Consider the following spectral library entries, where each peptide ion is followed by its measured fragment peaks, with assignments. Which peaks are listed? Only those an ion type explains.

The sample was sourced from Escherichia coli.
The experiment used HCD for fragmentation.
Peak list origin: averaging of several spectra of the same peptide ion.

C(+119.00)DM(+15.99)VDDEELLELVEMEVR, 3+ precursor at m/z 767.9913
175.119 ... 26 <y1> / 185.165 ... 10 <internal LV-CO> / 213.160 ... 6 <internal LV> / 257.161 ... 6 <y2-NH3> / 274.187 ... 43 <y2> /
374.120 ... 6 <internal DEE> / 403.230 ... 17 <y3> / 489.143 ... 10 <internal DDEE> / 534.271 ... 52 <y4> / 645.302 ... 11 <y5-H2O> /
663.313 ... 100 <y5> / 762.382 ... 100 <y6> / 875.466 ... 62 <y7> / 986.497 ... 9 <y8-H2O> / 1004.508 ... 66 <y8> /
1117.593 ... 25 <y9>
Conf.: 99%

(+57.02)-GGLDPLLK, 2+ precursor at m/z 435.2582
70.066 ... 23 <immonium P> / 84.082 ... 9 <immonium K-NH3> / 86.097 ... 100 <immonium L/I> / 87.056 ... 35 <a1> / 129.103 ... 11 <y1-H2O> /
130.087 ... 10 <y1-NH3> / 143.118 ... 18 <internal GL-CO> / 144.077 ... 25 <a2> / 147.113 ... 16 <y1> / 171.113 ... 5 <internal GL> /
172.072 ... 36 <b2> / 183.150 ... 6 <internal PL-CO> / 201.124 ... 4 <internal LD-CO> / 211.145 ... 13 <internal PL> / 229.119 ... 8 <internal LD> /
242.187 ... 8 <y2-H2O> / 260.198 ... 15 <y2> / 324.229 ... 6 <internal PLL> / 326.172 ... 10 <internal LDP> / 400.184 ... 4 <b4> /
439.255 ... 5 <internal LDPL> / 470.335 ... 51 <y4> / 585.362 ... 21 <y5> / 698.447 ... 7 <y6> / 755.470 ... 5 <y7>
Conf.: 99%

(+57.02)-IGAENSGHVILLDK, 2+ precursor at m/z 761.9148
129.103 ... 12 <y1-H2O> / 130.087 ... 8 <y1-NH3> / 143.119 ... 100 <a1> / 147.114 ... 14 <y1> / 200.142 ... 9 <a2> /
228.136 ... 40 <b2> / 262.142 ... 26 <y2> / 299.173 ... 15 <b3> / 375.228 ... 16 <y3> / 488.312 ... 12 <y4> /
601.394 ... 7 <y5> / 1035.534 ... 8 <b10> / 1095.628 ... 10 <y10>
Conf.: 99%